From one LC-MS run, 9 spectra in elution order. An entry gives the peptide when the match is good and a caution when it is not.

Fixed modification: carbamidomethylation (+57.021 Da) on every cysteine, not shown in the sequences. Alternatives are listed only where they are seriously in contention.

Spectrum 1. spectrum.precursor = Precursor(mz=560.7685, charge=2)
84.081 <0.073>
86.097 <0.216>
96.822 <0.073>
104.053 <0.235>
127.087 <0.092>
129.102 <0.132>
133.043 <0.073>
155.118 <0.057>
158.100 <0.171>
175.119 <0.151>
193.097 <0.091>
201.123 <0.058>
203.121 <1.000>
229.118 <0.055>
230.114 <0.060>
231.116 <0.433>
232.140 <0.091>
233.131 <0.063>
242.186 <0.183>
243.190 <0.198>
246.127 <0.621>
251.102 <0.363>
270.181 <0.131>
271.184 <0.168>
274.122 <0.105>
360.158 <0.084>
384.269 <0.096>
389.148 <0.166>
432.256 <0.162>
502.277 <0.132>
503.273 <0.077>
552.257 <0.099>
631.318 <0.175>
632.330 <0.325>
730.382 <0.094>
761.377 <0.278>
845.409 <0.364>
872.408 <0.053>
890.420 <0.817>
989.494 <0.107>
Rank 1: MVEEAESLGR, 99%
Precursor mass error: -0.5 ppm; Matched intensity: 53%; Measured neutral mass: 1119.522 Da
Labelled peaks:
86.10	immonium L/I
104.05	immonium M
175.12	y1+
201.12	internal SL
203.12	a2+
229.12	internal VE
231.12	b2+
232.14	y2+
360.16	b3+
432.26	y4+
552.26	parent-NH3++
632.33	y6+
761.38	y7+
872.41	y8-H2O+
890.42	y8+
989.49	y9+

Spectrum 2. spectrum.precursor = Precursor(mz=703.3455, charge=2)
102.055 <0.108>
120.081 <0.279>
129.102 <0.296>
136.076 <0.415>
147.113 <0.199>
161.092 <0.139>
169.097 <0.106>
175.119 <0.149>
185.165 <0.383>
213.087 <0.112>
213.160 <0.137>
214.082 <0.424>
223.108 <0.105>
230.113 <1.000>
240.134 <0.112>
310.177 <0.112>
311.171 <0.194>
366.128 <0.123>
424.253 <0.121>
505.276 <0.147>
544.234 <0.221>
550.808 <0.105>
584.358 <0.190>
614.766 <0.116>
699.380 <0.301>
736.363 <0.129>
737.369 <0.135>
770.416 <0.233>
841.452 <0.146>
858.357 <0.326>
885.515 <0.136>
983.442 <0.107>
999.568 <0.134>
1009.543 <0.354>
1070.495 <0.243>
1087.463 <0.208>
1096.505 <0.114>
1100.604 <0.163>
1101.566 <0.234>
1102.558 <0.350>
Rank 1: ARQDWPDQVYK, 60%
Measured neutral mass: 1404.676 Da
Labelled peaks:
129.10	y1-H2O+
136.08	immonium Y
147.11	y1+
310.18	y2+
736.36	b6-H2O+
1096.51	b9+

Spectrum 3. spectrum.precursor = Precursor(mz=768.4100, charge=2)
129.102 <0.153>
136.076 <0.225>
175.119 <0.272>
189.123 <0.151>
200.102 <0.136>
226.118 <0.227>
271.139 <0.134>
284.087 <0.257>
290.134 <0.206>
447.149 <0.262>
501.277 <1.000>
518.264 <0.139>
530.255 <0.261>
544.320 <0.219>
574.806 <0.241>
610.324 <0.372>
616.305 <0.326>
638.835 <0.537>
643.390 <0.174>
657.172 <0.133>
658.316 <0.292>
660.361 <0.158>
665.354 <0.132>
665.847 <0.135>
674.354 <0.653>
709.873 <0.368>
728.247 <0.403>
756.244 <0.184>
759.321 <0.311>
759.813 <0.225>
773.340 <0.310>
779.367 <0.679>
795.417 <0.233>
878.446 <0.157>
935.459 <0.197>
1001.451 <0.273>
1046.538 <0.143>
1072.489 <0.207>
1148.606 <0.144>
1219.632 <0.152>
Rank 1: HKGLAESSPQLAGAAV, 90%
Precursor mass error: -3.2 ppm; Matched intensity: 31%; Measured neutral mass: 1534.805 Da
Labelled peaks:
189.12	y2+
200.10	internal AGA
271.14	internal AGAA
518.26	b10++
574.81	b11++
610.32	b12++
638.84	b13++
665.35	b14-H2O++
665.85	b14-NH3++
674.35	b14++
709.87	b15++
1148.61	b11+
1219.63	b12+

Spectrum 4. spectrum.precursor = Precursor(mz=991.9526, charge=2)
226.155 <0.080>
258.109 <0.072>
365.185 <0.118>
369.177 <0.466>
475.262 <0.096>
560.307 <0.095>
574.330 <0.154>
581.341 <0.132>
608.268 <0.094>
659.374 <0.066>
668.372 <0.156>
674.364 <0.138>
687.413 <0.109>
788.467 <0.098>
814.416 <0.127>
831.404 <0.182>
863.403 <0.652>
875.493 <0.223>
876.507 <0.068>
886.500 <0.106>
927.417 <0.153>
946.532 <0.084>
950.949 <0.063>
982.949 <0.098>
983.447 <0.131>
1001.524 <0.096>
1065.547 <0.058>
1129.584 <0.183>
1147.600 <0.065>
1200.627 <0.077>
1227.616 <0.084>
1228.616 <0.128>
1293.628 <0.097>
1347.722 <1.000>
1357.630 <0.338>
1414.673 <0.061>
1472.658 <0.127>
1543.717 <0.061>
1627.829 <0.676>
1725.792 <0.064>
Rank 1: QEPGVDPNSTTETYVAM(ox)K, 60%
Measured neutral mass: 1981.891 Da
Labelled peaks:
258.11	b2+
365.19	y3+
369.18	internal PGVD
608.27	b6-H2O+
831.40	y16-CH4SO++
863.40	y16++
982.95	parent-H2O++
983.45	parent-NH3++
1293.63	y12-CH4SO+
1357.63	y12+
1472.66	y13+
1725.79	y16+

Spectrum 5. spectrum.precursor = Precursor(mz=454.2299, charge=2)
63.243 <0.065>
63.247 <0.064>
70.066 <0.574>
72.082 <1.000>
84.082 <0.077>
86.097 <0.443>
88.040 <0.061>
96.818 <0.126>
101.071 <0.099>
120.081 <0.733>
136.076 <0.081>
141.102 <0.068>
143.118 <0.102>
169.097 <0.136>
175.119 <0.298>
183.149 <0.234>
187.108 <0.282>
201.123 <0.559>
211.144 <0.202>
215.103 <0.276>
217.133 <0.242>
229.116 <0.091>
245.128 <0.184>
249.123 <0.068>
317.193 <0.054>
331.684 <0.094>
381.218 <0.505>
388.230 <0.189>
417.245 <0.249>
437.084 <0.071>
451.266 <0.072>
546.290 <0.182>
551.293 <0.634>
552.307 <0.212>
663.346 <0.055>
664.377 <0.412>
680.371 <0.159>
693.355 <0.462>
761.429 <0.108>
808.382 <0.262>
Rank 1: VDFELER, 99%
Precursor mass error: +0.6 ppm; Matched intensity: 43%; Measured neutral mass: 906.445 Da
Labelled peaks:
72.08	immonium V
86.10	immonium L/I
88.04	immonium D
120.08	immonium F
175.12	y1+
187.11	a2+
215.10	b2+
417.25	y3+
546.29	y4+
693.36	y5+
808.38	y6+
Likely co-fragmented peptide: FPLYAAAR [z=2] - b2+ 245.13, y3+ 317.19, y4+ 388.23, y5+ 551.29, b6+ 663.35, y6+ 664.38, y7+ 761.43

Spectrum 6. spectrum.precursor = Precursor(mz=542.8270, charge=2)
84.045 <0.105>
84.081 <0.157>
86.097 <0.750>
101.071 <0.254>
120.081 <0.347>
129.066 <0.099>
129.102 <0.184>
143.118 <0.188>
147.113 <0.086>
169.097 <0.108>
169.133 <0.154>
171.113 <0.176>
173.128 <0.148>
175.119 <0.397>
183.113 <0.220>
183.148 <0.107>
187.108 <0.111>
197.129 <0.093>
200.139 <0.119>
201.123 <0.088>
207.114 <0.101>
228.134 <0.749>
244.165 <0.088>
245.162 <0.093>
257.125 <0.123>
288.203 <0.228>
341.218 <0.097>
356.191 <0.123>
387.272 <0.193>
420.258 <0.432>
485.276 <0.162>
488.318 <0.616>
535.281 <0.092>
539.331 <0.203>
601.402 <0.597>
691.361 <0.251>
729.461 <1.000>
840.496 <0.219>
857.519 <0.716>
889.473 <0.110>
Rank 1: GAVQQLTVIR, 99%
Precursor mass error: -0.5 ppm; Matched intensity: 75%; Measured neutral mass: 1083.639 Da
Labelled peaks:
84.05	immonium Q-NH3
86.10	immonium L/I
101.07	a2+
129.07	b2+
143.12	internal AV-CO
171.11	internal AV
173.13	internal TV-CO
175.12	y1+
183.11	internal TV-H2O
200.14	a3+
201.12	internal TV
228.13	b3+
257.13	internal QQ
288.20	y2+
356.19	b4+
387.27	y3+
420.26	y7-H2O++
488.32	y4+
601.40	y5+
729.46	y6+
840.50	y7-NH3+
857.52	y7+

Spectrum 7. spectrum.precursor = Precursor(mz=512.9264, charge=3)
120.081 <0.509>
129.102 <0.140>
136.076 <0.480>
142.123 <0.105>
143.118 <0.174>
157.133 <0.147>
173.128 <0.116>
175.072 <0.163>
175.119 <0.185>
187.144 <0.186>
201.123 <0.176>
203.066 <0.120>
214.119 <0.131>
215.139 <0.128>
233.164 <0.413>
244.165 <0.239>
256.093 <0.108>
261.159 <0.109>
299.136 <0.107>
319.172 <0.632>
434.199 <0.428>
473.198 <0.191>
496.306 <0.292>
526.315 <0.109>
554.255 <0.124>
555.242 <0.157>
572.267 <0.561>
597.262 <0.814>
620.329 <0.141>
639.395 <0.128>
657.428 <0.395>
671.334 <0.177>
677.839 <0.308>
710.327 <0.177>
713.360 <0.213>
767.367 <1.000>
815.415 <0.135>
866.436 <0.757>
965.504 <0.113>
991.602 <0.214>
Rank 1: DSGVNVVVGLYDGSR, 99%
Precursor mass error: -0.4 ppm; Matched intensity: 57%; Measured neutral mass: 1535.757 Da
Labelled peaks:
136.08	immonium Y
175.07	a2+
175.12	y1+
203.07	b2+
214.12	internal VN
299.14	y5++
319.17	y3+
434.20	y4+
473.20	b5+
554.26	b6-H2O+
555.24	b6-NH3+
572.27	b6+
597.26	y5+
671.33	b7+
767.37	y7+
866.44	y8+
965.50	y9+

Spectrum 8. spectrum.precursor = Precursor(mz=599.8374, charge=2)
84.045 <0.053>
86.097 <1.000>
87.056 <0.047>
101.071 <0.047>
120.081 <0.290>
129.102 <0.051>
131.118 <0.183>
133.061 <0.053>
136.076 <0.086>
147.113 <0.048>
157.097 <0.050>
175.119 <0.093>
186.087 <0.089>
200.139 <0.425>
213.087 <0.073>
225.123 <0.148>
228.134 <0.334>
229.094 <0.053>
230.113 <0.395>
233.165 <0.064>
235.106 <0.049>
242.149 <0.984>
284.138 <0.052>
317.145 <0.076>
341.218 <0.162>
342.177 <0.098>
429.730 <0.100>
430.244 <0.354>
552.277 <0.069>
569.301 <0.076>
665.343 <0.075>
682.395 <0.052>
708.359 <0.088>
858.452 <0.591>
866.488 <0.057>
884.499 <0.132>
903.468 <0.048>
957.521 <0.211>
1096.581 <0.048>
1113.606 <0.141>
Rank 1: LQVPSMLPWK, 99%
Precursor mass error: +1.9 ppm; Matched intensity: 65%; Measured neutral mass: 1197.660 Da
Labelled peaks:
84.05	immonium Q-NH3
86.10	immonium L/I
101.07	immonium Q
129.10	y1-H2O+
147.11	y1+
200.14	internal QV-CO
225.12	b2-NH3+
228.13	internal QV
242.15	b2+
284.14	internal PW
341.22	b3+
429.73	y7++
430.24	y3+
858.45	y7+
957.52	y8+

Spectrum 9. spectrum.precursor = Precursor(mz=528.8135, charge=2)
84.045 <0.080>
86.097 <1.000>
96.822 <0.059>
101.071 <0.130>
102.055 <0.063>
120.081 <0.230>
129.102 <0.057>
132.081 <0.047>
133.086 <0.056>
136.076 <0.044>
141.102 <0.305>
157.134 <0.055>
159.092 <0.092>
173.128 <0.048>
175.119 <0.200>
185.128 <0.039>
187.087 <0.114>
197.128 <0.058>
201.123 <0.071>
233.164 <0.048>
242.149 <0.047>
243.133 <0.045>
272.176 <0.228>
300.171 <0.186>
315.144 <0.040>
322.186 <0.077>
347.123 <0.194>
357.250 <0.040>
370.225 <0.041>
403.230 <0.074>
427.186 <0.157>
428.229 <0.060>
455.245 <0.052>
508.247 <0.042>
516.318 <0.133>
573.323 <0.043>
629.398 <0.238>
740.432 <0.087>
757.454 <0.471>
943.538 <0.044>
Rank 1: LWQILLDR, 99%
Precursor mass error: -0.3 ppm; Matched intensity: 62%; Measured neutral mass: 1055.612 Da
Labelled peaks:
84.05	immonium Q-NH3
86.10	immonium L/I
101.07	immonium Q
159.09	immonium W
175.12	y1+
242.15	internal QI
272.18	a2+
300.17	b2+
315.14	internal WQ
370.23	y6-H2O++
403.23	y3+
428.23	b3+
516.32	y4+
629.40	y5+
740.43	y6-NH3+
757.45	y6+
943.54	y7+

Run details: Conditions of this sample: organism: Synechococcus; treatment: uninfected. The peptides come from proteins digested with trypsin. Run on Q Exactive, fragmented with HCD.